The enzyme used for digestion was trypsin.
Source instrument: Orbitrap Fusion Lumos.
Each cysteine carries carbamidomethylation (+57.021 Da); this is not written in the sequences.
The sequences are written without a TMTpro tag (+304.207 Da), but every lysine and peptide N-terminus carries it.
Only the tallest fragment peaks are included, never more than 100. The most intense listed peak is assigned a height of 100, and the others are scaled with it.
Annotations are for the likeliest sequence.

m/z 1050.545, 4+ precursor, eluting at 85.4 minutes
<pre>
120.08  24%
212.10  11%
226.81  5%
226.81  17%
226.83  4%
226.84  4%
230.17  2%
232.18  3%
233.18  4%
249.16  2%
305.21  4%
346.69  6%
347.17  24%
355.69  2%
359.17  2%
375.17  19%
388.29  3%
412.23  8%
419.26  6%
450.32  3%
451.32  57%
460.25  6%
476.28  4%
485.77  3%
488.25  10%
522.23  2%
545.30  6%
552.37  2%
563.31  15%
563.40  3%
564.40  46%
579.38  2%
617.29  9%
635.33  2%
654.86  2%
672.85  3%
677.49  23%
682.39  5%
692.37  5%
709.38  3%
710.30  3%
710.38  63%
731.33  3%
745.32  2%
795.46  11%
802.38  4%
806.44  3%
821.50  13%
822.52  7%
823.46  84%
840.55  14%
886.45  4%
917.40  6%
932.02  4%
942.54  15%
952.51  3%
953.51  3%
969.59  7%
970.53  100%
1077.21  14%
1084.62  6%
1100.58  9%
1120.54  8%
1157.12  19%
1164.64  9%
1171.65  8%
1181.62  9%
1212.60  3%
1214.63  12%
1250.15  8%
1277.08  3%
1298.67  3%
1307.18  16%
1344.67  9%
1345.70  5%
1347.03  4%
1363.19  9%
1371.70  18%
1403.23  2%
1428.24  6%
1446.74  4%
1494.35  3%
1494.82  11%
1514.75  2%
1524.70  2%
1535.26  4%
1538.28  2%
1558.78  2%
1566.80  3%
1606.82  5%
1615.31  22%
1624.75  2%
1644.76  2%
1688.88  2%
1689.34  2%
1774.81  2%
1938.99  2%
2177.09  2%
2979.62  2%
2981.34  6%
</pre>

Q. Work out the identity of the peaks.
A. 120.08 = imm(F), 212.10 = internal PGG, 305.21 = cleaved tag, 359.17 = internal FPGG, 375.17 = internal PGGY, 419.26 = b1, 451.32 = y1, 476.28 = b2, 488.25 = internal PGGYI, 545.30 = b3-H2O, 563.31 = b3, 564.40 = y2, 617.29 = internal PGGYIE, 654.86 = y8(2+), 677.49 = y3, 682.39 = a4, 692.37 = b4-H2O, 710.38 = b4, 795.46 = a5, 806.44 = b5-NH3, 823.46 = b5, 840.55 = y4, 932.02 = y13(2+), 942.54 = a6, 953.51 = b6-NH3, 969.59 = y5, 970.53 = b6, 1077.21 = y26(3+), 1084.62 = y6, 1100.58 = y16(2+), 1120.54 = b28(3+), 1157.12 = y17(2+), 1171.65 = y7, 1181.62 = b9, 1212.60 = b30(3+), 1214.63 = y18(2+), 1250.15 = y19(2+), 1307.18 = y20(2+), 1363.19 = y21-NH3(2+), 1371.70 = y21(2+), 1428.24 = y22(2+), 1514.75 = b25(2+), 1538.28 = y24(2+), 1566.80 = y25(2+), 1615.31 = y26(2+)

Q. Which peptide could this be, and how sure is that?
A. NGSFLFPGGYIENADLSSYRPITSHSDEYLIK
Probability: 99%

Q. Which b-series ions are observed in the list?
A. b1, b2, b3, b4, b5, b6, b9, b25, b28 and b30.